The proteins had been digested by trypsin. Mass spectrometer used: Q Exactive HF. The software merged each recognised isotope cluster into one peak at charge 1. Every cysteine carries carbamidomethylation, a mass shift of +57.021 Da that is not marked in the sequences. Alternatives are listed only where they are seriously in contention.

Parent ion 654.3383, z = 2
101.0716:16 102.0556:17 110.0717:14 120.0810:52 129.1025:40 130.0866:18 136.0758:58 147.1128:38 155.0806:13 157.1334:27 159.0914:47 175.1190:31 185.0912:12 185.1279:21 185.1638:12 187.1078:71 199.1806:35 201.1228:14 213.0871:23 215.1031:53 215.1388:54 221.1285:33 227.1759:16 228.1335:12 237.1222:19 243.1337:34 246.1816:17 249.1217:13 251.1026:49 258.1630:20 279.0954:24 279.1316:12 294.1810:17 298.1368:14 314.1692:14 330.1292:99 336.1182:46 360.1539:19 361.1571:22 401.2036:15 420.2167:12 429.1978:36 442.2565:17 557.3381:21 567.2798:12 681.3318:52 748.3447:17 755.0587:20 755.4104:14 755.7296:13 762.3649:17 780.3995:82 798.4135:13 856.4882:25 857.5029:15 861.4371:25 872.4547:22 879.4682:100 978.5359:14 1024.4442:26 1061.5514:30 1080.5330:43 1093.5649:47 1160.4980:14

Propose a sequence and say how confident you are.
DVDVVVNFASSR 0.90

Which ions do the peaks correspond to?
120.0810 Imm-F, 175.1190 y1, 187.1078 a2, 215.1031 b2, 314.1692 internal VDV, 330.1292 b3, 401.2036 a4, 420.2167 y4, 429.1978 b4, 681.3318 y6, 780.3995 y7, 879.4682 y8, 978.5359 y9, 1093.5649 y10

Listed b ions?
b2, b3 and b4.

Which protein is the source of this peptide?
ATP citrate synthase (acl1, A0A8S8ZNB4), residues 125 to 136.